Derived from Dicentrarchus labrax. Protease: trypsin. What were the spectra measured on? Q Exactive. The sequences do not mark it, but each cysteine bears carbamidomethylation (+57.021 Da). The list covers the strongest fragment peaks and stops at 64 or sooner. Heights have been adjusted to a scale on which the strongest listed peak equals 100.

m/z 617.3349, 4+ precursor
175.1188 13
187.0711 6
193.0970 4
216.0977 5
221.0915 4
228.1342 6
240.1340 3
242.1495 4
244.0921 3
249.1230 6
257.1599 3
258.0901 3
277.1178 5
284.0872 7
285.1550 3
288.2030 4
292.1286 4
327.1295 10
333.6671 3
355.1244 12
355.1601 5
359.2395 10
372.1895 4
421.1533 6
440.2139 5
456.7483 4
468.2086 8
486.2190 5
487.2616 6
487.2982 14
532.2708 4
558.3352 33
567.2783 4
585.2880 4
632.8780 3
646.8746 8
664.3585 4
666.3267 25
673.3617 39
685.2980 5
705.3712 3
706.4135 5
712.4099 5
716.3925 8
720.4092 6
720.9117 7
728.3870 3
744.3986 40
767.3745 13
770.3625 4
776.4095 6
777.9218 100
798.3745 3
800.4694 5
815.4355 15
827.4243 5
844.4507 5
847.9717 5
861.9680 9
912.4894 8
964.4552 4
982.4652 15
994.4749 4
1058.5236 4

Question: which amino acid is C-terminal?
R (arginine).

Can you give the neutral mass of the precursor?
Result 2465.310 Da; calc: (m/z − 1.00728) × 4.

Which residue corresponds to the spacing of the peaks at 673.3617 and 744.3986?
Measured gap 71.0369 versus residue mass 71.0371: a match to alanine (A).

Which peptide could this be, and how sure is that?
1. VQLRPTVRPASSFDPAADAQALR | 0.99

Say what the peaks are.
175.12 y1 | 288.20 y2 | 359.24 y3 | 487.30 y4 | 558.34 y5 | 673.36 y6 | 744.40 y7 | 815.44 y8 | 912.49 y9 | 456.75 y9++ | 228.13 b2 | 646.87 b12++ | 720.41 b13++ | 777.92 b14++ | 861.97 b16++ | 187.07 internal AD | 240.13 internal PAA | 242.15 internal QL | 355.16 internal DPAA | 720.91 b13++ iso1

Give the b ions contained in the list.
b2, b12, b13, b14 and b16.

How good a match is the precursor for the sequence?
The calculated m/z is 617.3358, so the error is -1.4 ppm.